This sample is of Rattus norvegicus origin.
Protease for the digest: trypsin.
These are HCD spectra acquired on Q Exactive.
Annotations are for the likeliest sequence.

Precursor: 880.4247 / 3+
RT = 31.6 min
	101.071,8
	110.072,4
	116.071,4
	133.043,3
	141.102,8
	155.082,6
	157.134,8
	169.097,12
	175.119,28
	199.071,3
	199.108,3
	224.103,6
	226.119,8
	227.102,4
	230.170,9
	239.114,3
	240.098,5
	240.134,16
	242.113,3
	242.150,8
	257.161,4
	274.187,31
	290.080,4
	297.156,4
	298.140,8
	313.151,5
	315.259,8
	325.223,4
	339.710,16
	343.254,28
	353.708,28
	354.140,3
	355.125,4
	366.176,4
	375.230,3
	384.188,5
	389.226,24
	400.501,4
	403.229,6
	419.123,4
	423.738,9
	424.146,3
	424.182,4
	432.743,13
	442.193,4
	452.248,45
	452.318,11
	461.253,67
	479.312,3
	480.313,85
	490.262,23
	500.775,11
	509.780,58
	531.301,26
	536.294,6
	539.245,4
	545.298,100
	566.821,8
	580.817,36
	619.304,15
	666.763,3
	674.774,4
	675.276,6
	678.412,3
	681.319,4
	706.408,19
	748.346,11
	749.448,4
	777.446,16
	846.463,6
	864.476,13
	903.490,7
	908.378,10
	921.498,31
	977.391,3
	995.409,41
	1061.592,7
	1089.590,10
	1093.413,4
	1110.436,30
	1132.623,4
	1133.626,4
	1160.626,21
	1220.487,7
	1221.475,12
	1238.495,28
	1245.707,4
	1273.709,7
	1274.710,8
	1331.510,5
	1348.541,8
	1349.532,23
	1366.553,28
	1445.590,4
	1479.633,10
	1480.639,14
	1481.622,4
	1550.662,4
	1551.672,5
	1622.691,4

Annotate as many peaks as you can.
101.071 -> imm. Q | 110.072 -> imm. H | 133.043 -> imm. C(cam) | 141.102 -> internal-PA-CO | 155.082 -> internal-GP | 169.097 -> internal-PA | 175.119 -> y1+ | 199.108 -> internal-PE-CO | 224.103 -> internal-SGP-H2O | 226.119 -> internal-GPA | 227.102 -> internal-PE | 230.170 -> cleaved tag | 240.134 -> internal-PAA | 242.113 -> internal-SGP | 242.150 -> internal-IQ | 257.161 -> y2-NH3+ | 274.187 -> y2+ | 290.080 -> internal-C(+57.02)E | 297.156 -> internal-GPAA | 298.140 -> internal-PEA | 313.151 -> internal-ASGP | 315.259 -> a1+ | 343.254 -> b1+ | 353.708 -> b4++ | 389.226 -> b5++ | 403.229 -> y3+ | 419.123 -> internal-C(+57.02)EE | 423.738 -> b6-H2O++ | 432.743 -> b6++ | 442.193 -> internal-PEASG | 452.248 -> b7-H2O++ | 452.318 -> a2+ | 461.253 -> b7++ | 480.313 -> b2+ | 490.262 -> y4+ | 500.775 -> b8-H2O++ | 509.780 -> b8++ | 536.294 -> b9-H2O++ | 539.245 -> internal-PEASGP | 545.298 -> b9++ | 580.817 -> b10++ | 619.304 -> y5+ | 674.774 -> y11-H2O++ | 678.412 -> a4+ | 706.408 -> b4+ | 748.346 -> y6+ | 749.448 -> a5+ | 777.446 -> b5+ | 846.463 -> b6-H2O+ | 864.476 -> b6+ | 903.490 -> b7-H2O+ | 908.378 -> y7+ | 921.498 -> b7+ | 977.391 -> y8-H2O+ | 995.409 -> y8+ | 1061.592 -> a9+ | 1089.590 -> b9+ | 1093.413 -> y9-NH3+ | 1110.436 -> y9+ | 1132.623 -> a10+ | 1133.626 -> a10+ M+1 | 1160.626 -> b10+ | 1220.487 -> y10-H2O+ | 1221.475 -> y10-NH3+ | 1238.495 -> y10+ | 1245.707 -> a11+ | 1273.709 -> b11+ | 1274.710 -> b11+ M+1 | 1348.541 -> y11-H2O+ | 1349.532 -> y11-NH3+ | 1366.553 -> y11+ | 1479.633 -> y12+ | 1480.639 -> y12+ M+1 | 1550.662 -> y13+ | 1551.672 -> y13+ M+1

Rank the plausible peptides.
{"(+229.16)-IHPEASGPAAIQQDSC(+57.02)EESEVR": "very strong, 99%"}

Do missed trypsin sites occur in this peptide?
Zero missed sites.